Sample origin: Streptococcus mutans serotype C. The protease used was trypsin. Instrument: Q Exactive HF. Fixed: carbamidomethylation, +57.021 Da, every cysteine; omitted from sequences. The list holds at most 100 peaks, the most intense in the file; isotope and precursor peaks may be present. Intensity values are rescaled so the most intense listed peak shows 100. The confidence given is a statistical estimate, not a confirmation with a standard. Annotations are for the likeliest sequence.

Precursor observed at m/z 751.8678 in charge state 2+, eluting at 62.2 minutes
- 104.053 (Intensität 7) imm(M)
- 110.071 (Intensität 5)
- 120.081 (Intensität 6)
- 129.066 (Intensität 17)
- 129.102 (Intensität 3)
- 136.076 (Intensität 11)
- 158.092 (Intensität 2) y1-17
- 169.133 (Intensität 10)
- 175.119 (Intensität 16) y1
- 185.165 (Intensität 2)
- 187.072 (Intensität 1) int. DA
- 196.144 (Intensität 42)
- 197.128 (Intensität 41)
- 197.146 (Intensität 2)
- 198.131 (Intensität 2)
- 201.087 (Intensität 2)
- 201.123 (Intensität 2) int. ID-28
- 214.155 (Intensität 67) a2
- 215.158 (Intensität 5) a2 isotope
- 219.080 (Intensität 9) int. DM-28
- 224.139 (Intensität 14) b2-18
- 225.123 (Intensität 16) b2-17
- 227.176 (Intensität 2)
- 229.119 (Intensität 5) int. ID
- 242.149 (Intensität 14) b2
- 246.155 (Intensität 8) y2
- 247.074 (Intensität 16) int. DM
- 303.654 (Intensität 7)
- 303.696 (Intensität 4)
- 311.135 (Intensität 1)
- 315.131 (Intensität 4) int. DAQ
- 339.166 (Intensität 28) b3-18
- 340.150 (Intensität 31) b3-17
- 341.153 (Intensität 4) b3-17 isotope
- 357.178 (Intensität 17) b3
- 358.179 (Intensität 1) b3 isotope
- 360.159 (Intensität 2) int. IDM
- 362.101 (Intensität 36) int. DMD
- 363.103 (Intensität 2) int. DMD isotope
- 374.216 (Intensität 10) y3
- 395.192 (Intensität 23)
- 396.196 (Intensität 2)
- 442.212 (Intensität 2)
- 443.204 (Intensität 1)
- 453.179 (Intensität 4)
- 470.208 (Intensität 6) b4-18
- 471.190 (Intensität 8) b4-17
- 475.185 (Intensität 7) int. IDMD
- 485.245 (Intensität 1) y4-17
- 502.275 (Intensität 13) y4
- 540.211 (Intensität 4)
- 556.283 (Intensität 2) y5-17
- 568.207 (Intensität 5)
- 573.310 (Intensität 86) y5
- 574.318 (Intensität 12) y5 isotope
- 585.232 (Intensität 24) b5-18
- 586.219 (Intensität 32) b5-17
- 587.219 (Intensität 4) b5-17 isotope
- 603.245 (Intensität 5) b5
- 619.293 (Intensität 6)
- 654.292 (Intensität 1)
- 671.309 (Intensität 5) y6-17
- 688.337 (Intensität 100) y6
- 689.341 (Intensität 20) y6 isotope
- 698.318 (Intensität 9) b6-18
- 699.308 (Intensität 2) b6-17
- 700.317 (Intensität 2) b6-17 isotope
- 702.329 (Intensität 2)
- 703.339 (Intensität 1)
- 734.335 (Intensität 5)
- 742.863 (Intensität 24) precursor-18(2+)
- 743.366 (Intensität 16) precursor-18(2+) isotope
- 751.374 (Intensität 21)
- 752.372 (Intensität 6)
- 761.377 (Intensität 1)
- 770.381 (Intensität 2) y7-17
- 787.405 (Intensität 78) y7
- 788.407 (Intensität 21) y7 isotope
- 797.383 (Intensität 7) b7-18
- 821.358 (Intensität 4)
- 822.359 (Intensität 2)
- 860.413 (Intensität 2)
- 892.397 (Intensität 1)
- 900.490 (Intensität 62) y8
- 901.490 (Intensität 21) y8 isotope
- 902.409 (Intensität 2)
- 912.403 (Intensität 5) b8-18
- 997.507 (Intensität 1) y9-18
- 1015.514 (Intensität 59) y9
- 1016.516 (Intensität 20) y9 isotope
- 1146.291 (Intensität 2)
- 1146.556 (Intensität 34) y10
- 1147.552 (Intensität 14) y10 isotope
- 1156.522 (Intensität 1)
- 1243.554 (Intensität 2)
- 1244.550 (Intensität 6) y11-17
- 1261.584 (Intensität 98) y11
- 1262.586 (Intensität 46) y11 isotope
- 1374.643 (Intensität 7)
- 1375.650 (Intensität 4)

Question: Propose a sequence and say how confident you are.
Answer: QIDMDLVDAQQAR
Estimated probability: 0.99

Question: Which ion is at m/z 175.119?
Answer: The peak at m/z 175.119 belongs to y1, i.e. the last residue (R), charge 1+.